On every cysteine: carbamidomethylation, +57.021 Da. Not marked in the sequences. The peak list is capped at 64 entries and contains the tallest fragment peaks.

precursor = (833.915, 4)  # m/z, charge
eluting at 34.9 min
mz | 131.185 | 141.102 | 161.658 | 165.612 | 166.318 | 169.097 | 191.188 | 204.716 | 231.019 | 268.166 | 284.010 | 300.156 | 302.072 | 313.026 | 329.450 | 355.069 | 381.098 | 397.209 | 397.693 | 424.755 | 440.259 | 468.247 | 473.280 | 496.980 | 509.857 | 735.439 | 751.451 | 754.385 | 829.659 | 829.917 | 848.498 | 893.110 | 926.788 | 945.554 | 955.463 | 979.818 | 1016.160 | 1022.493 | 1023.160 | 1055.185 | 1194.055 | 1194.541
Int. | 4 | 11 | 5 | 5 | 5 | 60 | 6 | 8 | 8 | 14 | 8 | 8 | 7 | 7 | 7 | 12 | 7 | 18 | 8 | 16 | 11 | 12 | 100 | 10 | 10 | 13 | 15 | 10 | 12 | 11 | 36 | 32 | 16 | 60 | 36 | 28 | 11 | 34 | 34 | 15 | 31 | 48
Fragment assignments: y4+ 440.26, y7+ +PLT 751.45, y8+ +P 848.50, y8++ 424.76, y9+ +P 945.55, y9++ 473.28, y21+++ 754.39, y28+++ 955.46, y31+++ +VEA 1055.19, b2+ +PA 169.10, b3+ +V 268.17, b4+ +E 397.21, b5+ +A 468.25, b24++ 1194.06, a2+ 141.10, internal AVE 300.16
Putative IDs:
1) PAVEASTGGEATQETGKEEAGKEEPPPLTPPAR with an M+1 precursor (good, 90%)
Mods: none
Monoisotopic mass: 3330.6216 Da
Share of listed intensity explained: 56%
Bond coverage: 9 of 32
Protein match: 182 kDa tankyrase-1-binding protein (TNKS1BP1, Q9C0C2)
Precursor neutral mass: 3331.631 Da (M+1 peak)
Residues the ladder does not order: P1-A2, S6-T12, Q13-E24, P27-T29, P30-R33

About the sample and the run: The sample was prepared from Homo sapiens. Proteolytic enzyme: trypsin. Fragmentation used: HCD.